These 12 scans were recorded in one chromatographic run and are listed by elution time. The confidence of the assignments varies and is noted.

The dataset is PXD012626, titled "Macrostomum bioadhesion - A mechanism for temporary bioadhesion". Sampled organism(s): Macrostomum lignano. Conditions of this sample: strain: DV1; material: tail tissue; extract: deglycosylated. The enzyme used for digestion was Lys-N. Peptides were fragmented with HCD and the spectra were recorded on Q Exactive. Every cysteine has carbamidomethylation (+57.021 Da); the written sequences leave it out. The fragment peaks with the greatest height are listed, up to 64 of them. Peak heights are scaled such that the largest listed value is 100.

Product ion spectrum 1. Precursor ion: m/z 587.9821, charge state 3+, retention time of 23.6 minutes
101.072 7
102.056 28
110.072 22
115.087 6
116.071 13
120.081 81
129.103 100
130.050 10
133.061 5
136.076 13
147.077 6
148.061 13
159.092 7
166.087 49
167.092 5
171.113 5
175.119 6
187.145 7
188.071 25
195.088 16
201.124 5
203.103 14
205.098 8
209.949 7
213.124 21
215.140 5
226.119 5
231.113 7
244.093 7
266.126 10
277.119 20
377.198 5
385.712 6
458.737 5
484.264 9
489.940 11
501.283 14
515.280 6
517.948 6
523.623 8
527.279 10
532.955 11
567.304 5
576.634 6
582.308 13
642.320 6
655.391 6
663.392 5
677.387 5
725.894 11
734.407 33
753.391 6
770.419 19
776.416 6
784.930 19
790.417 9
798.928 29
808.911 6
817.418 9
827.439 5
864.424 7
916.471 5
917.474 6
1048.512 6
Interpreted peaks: imm(Q) (101.072), imm(E) (102.056), imm(F) (120.081), y1 (166.087), y1+i (167.092), y2-H2O (277.119), b6-NH3²⁺ (377.198), b6²⁺ (385.712), p-NH3³⁺ (582.308), b5 (655.391), b11²⁺ (677.387), b12-NH3²⁺ (725.894), b12²⁺ (734.407), y12²⁺ (753.391), b6 (770.419), b13-NH3²⁺ (790.417), b13²⁺ (798.928), y13-NH3²⁺ (808.911), y13²⁺ (817.418), y7 (864.424)
Matches:
* KQRLEDKGRELNEF | 0.99
Order taken from the database: R3-E5, G8-L11

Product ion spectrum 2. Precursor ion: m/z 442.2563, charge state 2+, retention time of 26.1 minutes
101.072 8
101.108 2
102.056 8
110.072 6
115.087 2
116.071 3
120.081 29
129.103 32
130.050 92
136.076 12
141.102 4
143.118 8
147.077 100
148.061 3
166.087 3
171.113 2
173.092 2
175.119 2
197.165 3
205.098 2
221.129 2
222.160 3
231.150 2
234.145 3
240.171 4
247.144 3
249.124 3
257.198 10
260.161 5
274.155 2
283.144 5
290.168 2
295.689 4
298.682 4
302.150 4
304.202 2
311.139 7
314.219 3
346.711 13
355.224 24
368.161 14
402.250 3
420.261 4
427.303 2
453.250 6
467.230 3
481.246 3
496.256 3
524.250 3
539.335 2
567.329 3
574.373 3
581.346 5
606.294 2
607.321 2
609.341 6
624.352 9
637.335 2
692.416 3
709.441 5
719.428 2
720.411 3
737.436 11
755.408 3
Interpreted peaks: imm(Q) (101.072), a1 (101.108), imm(F) (120.081), y1-NH3 (130.050), imm(Y) (136.076), GI-CO internal (143.118), y1 (147.077), GI internal (171.113), FG internal (205.098), b2-NH3 (240.171), b2 (257.198), y2 (260.161), YF-CO internal (283.144), YF internal (311.139), YFG internal (368.161), b3-H2O (402.250), b3 (420.261), YFGI internal (481.246), KYFG internal (496.256), a4 (539.335), b4 (567.329), b5-NH3 (607.321), b5 (624.352), a6 (709.441), b6-H2O (719.428), b6-NH3 (720.411), b6 (737.436), y6 (755.408)
Matches:
* KKYFGIQ | 0.99
Order taken from the database: none

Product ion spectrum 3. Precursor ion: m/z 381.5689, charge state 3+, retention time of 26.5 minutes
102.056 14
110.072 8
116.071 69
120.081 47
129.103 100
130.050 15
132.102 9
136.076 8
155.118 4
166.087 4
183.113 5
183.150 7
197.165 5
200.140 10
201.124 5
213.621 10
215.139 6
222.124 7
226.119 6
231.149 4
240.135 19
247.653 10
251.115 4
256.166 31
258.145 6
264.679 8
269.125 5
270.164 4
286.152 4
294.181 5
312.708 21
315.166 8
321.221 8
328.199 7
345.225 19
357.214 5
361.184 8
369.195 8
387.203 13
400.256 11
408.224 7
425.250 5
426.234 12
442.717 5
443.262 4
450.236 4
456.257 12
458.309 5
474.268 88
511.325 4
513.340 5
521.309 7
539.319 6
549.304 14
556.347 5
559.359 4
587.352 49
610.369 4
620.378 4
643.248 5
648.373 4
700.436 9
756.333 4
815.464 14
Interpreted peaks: imm(E) (102.056), y1 (132.102), b2-NH3 (183.113), b2 (200.140), b4-NH3²⁺ (213.621), b5-NH3²⁺ (270.164), y5²⁺ (294.181), AKD internal (315.166), y3-NH3 (328.199), y3 (345.225), KDI internal (357.214), b4-H2O (425.250), b4-NH3 (426.234), b4 (443.262), y4-H2O (456.257), y4 (474.268), b5-NH3 (539.319), b5 (556.347), y5 (587.352), y6 (700.436), y7 (815.464)
Matches:
* KAKDILERGL | 0.99
Order taken from the database: K1-A2, R8-G9

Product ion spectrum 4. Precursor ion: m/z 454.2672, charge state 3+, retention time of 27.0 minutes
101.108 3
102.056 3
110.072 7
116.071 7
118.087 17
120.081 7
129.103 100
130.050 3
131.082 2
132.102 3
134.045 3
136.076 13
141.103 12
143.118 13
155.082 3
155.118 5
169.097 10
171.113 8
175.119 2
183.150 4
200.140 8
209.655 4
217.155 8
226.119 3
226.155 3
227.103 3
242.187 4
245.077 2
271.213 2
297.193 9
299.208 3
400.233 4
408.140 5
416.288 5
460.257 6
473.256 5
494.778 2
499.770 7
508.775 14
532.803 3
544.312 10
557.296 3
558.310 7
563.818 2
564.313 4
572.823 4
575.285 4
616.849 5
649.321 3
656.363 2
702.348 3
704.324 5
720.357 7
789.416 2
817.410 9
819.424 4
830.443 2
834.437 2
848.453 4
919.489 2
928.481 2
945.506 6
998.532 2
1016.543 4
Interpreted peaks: none
Matches: no reliable match

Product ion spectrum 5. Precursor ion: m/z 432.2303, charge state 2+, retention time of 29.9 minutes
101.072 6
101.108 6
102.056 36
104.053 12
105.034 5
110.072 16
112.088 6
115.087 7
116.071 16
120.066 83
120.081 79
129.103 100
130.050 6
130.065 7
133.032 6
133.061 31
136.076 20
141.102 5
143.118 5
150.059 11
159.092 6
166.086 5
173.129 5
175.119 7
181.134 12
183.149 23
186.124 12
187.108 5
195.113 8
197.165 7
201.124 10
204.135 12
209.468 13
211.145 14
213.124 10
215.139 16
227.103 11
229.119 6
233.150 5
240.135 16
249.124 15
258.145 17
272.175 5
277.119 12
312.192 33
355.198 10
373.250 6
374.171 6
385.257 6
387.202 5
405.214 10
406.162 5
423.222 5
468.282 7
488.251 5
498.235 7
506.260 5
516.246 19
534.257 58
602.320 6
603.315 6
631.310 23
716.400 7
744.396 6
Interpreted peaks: a1 (101.108), y1-H2O (102.056), y1 (120.066), imm(F) (120.081), PL-CO internal (183.149), PL internal (211.145), y2-H2O (215.139), EP internal (227.103), y2 (233.150), b2-H2O (240.135), EF-CO internal (249.124), b2 (258.145), EF internal (277.119), y3-H2O (312.192), FEP internal (374.171), b3-H2O (387.202), b3 (405.214), EFE internal (406.162), p-H2O²⁺ (423.222), a4 (506.260), b4-H2O (516.246), b4 (534.257), a5 (603.315), b5 (631.310), a6 (716.400), b6 (744.396)
Matches:
* KEFEPLT | 0.99
Order taken from the database: K1-E2

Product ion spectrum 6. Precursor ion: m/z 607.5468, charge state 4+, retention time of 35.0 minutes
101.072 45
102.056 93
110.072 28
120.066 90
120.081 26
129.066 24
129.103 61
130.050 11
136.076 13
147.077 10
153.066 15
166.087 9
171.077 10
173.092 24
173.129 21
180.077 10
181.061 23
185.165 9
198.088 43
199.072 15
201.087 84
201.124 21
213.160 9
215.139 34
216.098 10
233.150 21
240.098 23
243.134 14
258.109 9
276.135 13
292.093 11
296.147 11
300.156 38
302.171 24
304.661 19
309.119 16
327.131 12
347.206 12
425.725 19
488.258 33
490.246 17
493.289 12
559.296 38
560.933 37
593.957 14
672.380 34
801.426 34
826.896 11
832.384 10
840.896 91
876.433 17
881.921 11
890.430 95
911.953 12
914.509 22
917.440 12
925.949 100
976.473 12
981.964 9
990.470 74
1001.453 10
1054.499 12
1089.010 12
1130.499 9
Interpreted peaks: imm(Q) (101.072), y1-H2O (102.056), imm(H) (110.072), y1 (120.066), AE-CO internal (173.092), SL-CO internal (173.129), QS-H2O internal (198.088), AE internal (201.087), SL internal (201.124), y2-H2O (215.139), QS internal (216.098), y2 (233.150), EQ-H2O internal (240.098), LE internal (243.134), EQ internal (258.109), b5-NH3²⁺ (296.147), AEV internal (300.156), y3-H2O (302.171), b5²⁺ (304.661), b7²⁺ (425.725), b8²⁺ (490.246), b4 (493.289), b14³⁺ (560.933), b15³⁺ (593.957), b14-NH3²⁺ (832.384), b14²⁺ (840.896), y8 (876.433), b15-NH3²⁺ (881.921), b15²⁺ (890.430), b16-NH3²⁺ (917.440), b16²⁺ (925.949), b17-NH3²⁺ (981.964), b17²⁺ (990.470), b18²⁺ (1054.499), b19-H2O²⁺ (1089.010)
Matches:
* KVQHDLEESEERAEVAEQSLT | 0.99
Order taken from the database: K1-H4, L6-E7, S9-A13

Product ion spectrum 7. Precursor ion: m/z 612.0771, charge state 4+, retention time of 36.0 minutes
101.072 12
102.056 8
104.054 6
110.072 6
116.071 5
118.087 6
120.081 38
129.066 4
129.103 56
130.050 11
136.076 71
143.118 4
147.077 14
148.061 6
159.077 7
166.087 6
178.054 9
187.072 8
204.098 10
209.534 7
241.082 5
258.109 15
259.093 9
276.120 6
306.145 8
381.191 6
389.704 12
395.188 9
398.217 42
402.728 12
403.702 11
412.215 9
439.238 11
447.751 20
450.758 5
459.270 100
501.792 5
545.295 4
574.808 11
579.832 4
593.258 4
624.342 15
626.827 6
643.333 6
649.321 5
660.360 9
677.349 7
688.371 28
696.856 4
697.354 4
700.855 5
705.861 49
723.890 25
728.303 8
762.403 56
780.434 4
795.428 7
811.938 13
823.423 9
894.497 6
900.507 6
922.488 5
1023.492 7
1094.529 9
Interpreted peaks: imm(F) (120.081), imm(Y) (136.076), GT internal (159.077), b6-NH3²⁺ (403.702), b6²⁺ (412.215), y7-NH3²⁺ (450.758), y7²⁺ (459.270), y9²⁺ (545.295), y10²⁺ (626.827), b5-NH3 (643.333), b5 (660.360), y11²⁺ (677.349), y12-H2O²⁺ (696.856), y12-NH3²⁺ (697.354), y12²⁺ (705.861), y13²⁺ (762.403), a6 (795.428), y14²⁺ (811.938), b6 (823.423), a7 (894.497), y7-NH3 (900.507), b7 (922.488)
Matches:
* KRFNNYVLGTYGDPYRRNVL | 0.90
Order taken from the database: K1-N5, G12-D13, P14-L20

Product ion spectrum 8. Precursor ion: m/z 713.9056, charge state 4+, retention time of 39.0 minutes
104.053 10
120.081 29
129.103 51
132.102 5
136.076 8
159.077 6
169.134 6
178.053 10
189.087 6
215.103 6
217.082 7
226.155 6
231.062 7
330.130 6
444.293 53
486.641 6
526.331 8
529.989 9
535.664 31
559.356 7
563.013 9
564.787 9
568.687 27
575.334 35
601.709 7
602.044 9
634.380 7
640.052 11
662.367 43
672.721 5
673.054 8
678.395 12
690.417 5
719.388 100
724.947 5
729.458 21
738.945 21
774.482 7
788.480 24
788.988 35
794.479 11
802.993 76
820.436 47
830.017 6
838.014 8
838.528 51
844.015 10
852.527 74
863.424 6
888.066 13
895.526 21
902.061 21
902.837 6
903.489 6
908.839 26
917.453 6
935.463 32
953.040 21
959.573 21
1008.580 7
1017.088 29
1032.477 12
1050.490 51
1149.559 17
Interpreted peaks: imm(M) (104.053), imm(F) (120.081), y1 (132.102), TG internal (159.077), DT-CO internal (189.087), VD internal (215.103), DT internal (217.082), b2 (226.155), DD internal (231.062), VDD internal (330.130), y4 (444.293), b14³⁺ (486.641), b15³⁺ (535.664), b16³⁺ (568.687), y5 (575.334), b17³⁺ (601.709), b17³⁺+i (602.044), b18³⁺ (640.052), y6 (662.367), b19³⁺ (678.395), y7 (719.388), b14²⁺ (729.458), b15-NH3²⁺ (794.479), b15²⁺ (802.993), y8 (820.436), b16-NH3²⁺ (844.015), b16²⁺ (852.527), b17²⁺ (902.061), y26³⁺ (908.839), y9-H2O (917.453), y9 (935.463), b18²⁺ (959.573), b19-NH3²⁺ (1008.580), b19²⁺ (1017.088), y10-H2O (1032.477), y10 (1050.490), y11 (1149.559)
Matches:
* KPVAPRPGKRGSLIFVVDDTGSMGRVI | 0.99
Order taken from the database: V3-I14, G24-V26

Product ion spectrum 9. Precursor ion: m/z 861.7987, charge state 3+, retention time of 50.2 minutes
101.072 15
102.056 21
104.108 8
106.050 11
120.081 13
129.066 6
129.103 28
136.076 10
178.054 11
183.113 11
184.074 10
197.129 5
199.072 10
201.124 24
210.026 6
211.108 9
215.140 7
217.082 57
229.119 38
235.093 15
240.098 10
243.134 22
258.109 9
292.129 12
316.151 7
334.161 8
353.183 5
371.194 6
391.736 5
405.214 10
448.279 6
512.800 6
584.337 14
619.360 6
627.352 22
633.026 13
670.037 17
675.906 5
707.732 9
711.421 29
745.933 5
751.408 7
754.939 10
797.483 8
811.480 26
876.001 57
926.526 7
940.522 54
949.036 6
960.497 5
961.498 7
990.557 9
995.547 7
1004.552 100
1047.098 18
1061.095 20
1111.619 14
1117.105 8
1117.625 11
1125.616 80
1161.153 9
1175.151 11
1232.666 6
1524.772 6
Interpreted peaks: imm(Q) (101.072), imm(E) (102.056), y1 (106.050), SL-H2O internal (183.113), SL internal (201.124), EV-H2O internal (211.108), LE-CO internal (215.140), y2-H2O (217.082), EV internal (229.119), y2 (235.093), EQ-H2O internal (240.098), LE internal (243.134), EQ internal (258.109), y3-H2O (316.151), y3 (334.161), EQL-H2O internal (353.183), EQL internal (371.194), b8²⁺ (391.736), b9²⁺ (448.279), b10²⁺ (512.800), b12²⁺ (619.360), b13²⁺ (675.906), b7 (711.421), b15-H2O²⁺ (745.933), b15²⁺ (754.939), b16²⁺ (811.480), b17²⁺ (876.001), b18²⁺ (940.522), b19-H2O²⁺ (995.547), b19²⁺ (1004.552), b20²⁺ (1061.095), b21-NH3²⁺ (1117.105), b21²⁺ (1125.616), b22²⁺ (1175.151)
Matches:
* KGRAQVAALEGRIASLEEQLEVES | 0.99
Order taken from the database: K1-A7, G11-R12, A14-S15

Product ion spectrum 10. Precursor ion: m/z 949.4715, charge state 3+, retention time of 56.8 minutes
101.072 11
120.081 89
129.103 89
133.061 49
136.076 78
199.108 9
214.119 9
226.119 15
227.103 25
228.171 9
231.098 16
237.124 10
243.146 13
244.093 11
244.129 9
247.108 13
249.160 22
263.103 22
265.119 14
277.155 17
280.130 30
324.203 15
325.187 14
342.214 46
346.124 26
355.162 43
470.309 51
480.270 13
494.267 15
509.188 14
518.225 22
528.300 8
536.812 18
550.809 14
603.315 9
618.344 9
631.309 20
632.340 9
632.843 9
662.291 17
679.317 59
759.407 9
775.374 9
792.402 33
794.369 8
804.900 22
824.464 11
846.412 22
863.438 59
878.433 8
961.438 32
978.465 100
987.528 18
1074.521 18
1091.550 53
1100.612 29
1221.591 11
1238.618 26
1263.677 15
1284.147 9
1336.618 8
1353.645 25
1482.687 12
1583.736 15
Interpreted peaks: imm(Q) (101.072), imm(F) (120.081), y1 (133.061), imm(Y) (136.076), PE-CO internal (199.108), NV internal (214.119), b2-NH3 (226.119), PE internal (227.103), VK internal (228.171), TE internal (231.098), YT-CO internal (237.124), b2 (243.146), DQ internal (244.093), YT-H2O internal (247.108), YL-CO internal (249.160), y2-NH3 (263.103), YT internal (265.119), YL internal (277.155), y2 (280.130), b3-H2O (324.203), b3-NH3 (325.187), b3 (342.214), TED internal (346.124), PEQ internal (355.162), b4 (470.309), b8²⁺ (494.267), YTED internal (509.188), PEQY internal (518.225), b9²⁺ (550.809), PEQYL internal (631.309), b10²⁺ (632.340), b10²⁺+i (632.843), y5-NH3 (662.291), y5 (679.317), y6-NH3 (775.374), y6 (792.402), PEQYLY internal (794.369), b13²⁺ (804.900), b7 (824.464), y7-NH3 (846.412), y7 (863.438), b14²⁺ (878.433), y8-NH3 (961.438), y8 (978.465), b8 (987.528), y9-NH3 (1074.521), y9 (1091.550), b9 (1100.612), y10-NH3 (1221.591), y10 (1238.618), b10 (1263.677), b21²⁺ (1284.147), y11-NH3 (1336.618), y11 (1353.645), y12 (1482.687), y13 (1583.736)
Matches:
* KNVKPEQYLYTEDFLDAIRDQFN | 0.99
Order taken from the database: K1-N2, P5-Q7, R19-Q21

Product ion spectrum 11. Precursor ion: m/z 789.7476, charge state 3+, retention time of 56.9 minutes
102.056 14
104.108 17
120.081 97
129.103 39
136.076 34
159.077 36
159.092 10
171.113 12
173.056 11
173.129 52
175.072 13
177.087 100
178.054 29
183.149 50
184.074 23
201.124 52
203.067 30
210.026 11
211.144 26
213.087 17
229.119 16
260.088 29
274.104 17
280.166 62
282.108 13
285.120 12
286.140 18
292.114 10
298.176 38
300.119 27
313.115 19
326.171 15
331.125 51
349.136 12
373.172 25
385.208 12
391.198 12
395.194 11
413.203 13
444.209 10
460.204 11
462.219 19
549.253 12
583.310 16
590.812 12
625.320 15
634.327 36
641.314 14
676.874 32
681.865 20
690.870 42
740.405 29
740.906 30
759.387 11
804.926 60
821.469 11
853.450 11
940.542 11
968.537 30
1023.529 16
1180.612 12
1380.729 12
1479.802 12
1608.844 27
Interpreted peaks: imm(E) (102.056), imm(F) (120.081), y2-H2O (159.077), IG internal (171.113), GD internal (173.056), SI-CO internal (173.129), DS-CO internal (175.072), y2 (177.087), PI-CO internal (183.149), SI internal (201.124), DS internal (203.067), PI internal (211.144), PD internal (213.087), VE internal (229.119), GDS internal (260.088), y3-H2O (274.104), PIS-H2O internal (280.166), PDS-H2O internal (282.108), IGD internal (286.140), y3 (292.114), PIS internal (298.176), PDS internal (300.119), VEP internal (326.171), y4-H2O (331.125), y4 (349.136), SIGD internal (373.172), PDSI internal (413.203), y5-H2O (444.209), y5 (462.219), y6 (549.253), PISIGD internal (583.310), b9²⁺ (590.812), b10-H2O²⁺ (625.320), b10²⁺ (634.327), PDSIVE internal (641.314), b11-H2O²⁺ (681.865), b11²⁺ (690.870), b12²⁺ (740.405), b12²⁺+i (740.906), y8 (759.387), b13²⁺ (804.926), b6 (821.469), b14²⁺ (853.450), a7 (940.542), b7 (968.537), b9 (1180.612), b11 (1380.729), b12 (1479.802), b13 (1608.844)
Matches:
* KEIRFFFPDSIVEPISIGDSA | 0.99
Order taken from the database: K1-F6, P8-D9, S20-A21

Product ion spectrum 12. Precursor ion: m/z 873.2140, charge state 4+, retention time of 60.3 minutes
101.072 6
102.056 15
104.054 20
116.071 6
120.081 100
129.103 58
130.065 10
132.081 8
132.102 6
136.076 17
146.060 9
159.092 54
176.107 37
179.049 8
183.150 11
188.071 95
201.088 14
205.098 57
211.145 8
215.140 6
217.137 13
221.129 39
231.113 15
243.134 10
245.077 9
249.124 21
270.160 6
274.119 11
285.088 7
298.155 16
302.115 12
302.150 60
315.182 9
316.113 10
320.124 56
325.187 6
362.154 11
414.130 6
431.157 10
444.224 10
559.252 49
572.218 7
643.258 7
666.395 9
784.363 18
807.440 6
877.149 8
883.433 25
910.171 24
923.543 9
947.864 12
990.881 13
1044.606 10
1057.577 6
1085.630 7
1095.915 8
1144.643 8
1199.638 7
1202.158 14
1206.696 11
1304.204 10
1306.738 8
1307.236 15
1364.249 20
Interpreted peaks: imm(E) (102.056), imm(F) (120.081), imm(W) (159.092), PI-CO internal (183.150), EA internal (201.088), y1 (205.098), PI internal (211.145), IE-CO internal (215.140), IE internal (243.134), ED internal (245.077), b2-NH3 (298.155), y2-H2O (302.115), b2 (315.182), AED internal (316.113), y2 (320.124), PAGV internal (325.187), y3-H2O (431.157), b3 (444.224), b4 (559.252), b7 (784.363), b25³⁺ (877.149), b8 (883.433), b26³⁺ (910.171), b27³⁺ (947.864), b28³⁺ (990.881), b30³⁺ (1057.577), b31³⁺ (1095.915), y24²⁺ (1304.204)
Matches:
* KWEDPAGVPISGIIFGGRRPEGVPLVIEAEDW | 0.90
Order taken from the database: K1-W2, P5-G7, P9-L25, A29-E30